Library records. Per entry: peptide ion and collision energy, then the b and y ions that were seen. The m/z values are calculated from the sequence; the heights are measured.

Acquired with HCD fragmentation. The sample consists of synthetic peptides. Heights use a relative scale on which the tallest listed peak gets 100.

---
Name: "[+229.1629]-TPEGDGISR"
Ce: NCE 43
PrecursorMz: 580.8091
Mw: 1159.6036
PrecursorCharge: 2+
ms2:
  - [175.119, 44, "y1"]
  - [262.151, 7, "y2"]
  - [331.218, 47, "b1"]
  - [415.704, 3, "y8++"]
  - [432.257, 100, "y4"]
  - [547.283, 3, "y5"]
  - [557.313, 9, "b3"]
  - [604.305, 20, "y6"]
  - [614.335, 4, "b4"]
  - [729.362, 23, "b5"]
  - [733.348, 5, "y7"]
  - [786.383, 28, "b6"]
  - [830.400, 47, "y8"]
  - [899.467, 4, "b7"]

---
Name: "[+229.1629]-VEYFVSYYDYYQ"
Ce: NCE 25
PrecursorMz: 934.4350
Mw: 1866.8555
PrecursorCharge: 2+
ms2:
  - [147.076, 74, "y1"]
  - [310.140, 100, "y2"]
  - [458.281, 11, "b2"]
  - [768.413, 29, "b4"]
  - [867.481, 87, "b5"]
  - [954.513, 51, "b6"]
  - [1117.577, 28, "b7"]
  - [1280.640, 23, "b8"]
  - [1395.667, 82, "b9"]
  - [1558.730, 46, "b10"]

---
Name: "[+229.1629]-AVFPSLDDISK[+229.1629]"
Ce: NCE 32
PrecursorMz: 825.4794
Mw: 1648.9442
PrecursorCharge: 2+
ms2:
  - [301.207, 57, "b1"]
  - [376.276, 18, "y1"]
  - [400.276, 98, "b2"]
  - [463.308, 25, "y2"]
  - [547.344, 100, "b3"]
  - [552.311, 9, "y8++"]
  - [576.392, 45, "y3"]
  - [625.845, 10, "y9++"]
  - [644.397, 3, "b4"]
  - [691.419, 28, "y4"]
  - [731.429, 5, "b5"]
  - [806.446, 13, "y5"]
  - [844.513, 4, "b6"]
  - [919.530, 5, "y6"]
  - [959.540, 14, "b7"]
  - [1006.562, 7, "y7"]
  - [1074.567, 18, "b8"]
  - [1103.615, 58, "y8"]
  - [1187.651, 4, "b9"]
  - [1250.683, 21, "y9"]
  - [1274.683, 2, "b10"]
  - [1349.751, 7, "y10"]

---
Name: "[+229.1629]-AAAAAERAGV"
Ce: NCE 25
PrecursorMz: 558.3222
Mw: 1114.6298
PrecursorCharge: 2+
ms2:
  - [175.108, 20, "y2"]
  - [246.145, 16, "y3"]
  - [301.207, 75, "b1"]
  - [372.244, 29, "b2"]
  - [402.246, 75, "y4"]
  - [435.753, 100, "b7++"]
  - [443.282, 20, "b3"]
  - [471.272, 37, "b8++"]
  - [499.783, 23, "b9++"]
  - [514.319, 29, "b4"]
  - [585.356, 40, "b5"]
  - [602.326, 18, "y6"]
  - [673.363, 28, "y7"]
  - [714.398, 65, "b6"]
  - [744.400, 21, "y8"]
  - [815.437, 54, "y9"]

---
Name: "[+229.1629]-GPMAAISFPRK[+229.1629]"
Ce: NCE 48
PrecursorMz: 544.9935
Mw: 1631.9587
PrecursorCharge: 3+
ms2:
  - [287.192, 39, "b1"]
  - [315.218, 5, "y3++"]
  - [376.276, 62, "y1"]
  - [384.244, 6, "b2"]
  - [388.753, 4, "y4++"]
  - [515.285, 49, "b3"]
  - [524.329, 2, "y7++"]
  - [559.848, 6, "y8++"]
  - [586.322, 100, "b4"]
  - [625.368, 2, "y9++"]
  - [629.352, 20, "b10++"]
  - [657.359, 81, "b5"]
  - [673.894, 5, "y10++"]
  - [770.443, 13, "b6"]
  - [776.498, 4, "y4"]
  - [857.475, 9, "b7"]
  - [863.530, 11, "y5"]
  - [976.614, 6, "y6"]
  - [1047.651, 8, "y7"]
  - [1118.688, 9, "y8"]
  - [1249.729, 5, "y9"]

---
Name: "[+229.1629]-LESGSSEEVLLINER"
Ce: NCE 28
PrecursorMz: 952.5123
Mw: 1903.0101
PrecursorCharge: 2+
ms2:
  - [175.119, 87, "y1"]
  - [304.162, 6, "y2"]
  - [343.254, 90, "b1"]
  - [418.204, 35, "y3"]
  - [472.297, 100, "b2"]
  - [531.289, 26, "y4"]
  - [559.329, 29, "b3"]
  - [616.350, 19, "b4"]
  - [644.373, 30, "y5"]
  - [703.382, 22, "b5"]
  - [757.457, 27, "y6"]
  - [790.414, 15, "b6"]
  - [856.525, 41, "y7"]
  - [919.457, 31, "b7"]
  - [985.568, 25, "y8"]
  - [1048.500, 45, "b8"]
  - [1114.610, 12, "y9"]
  - [1147.568, 39, "b9"]
  - [1201.642, 13, "y10"]
  - [1260.652, 35, "b10"]
  - [1288.674, 8, "y11"]
  - [1373.736, 28, "b11"]
  - [1432.728, 36, "y13"]
  - [1486.820, 12, "b12"]
  - [1561.770, 26, "y14"]
  - [1729.906, 7, "b14"]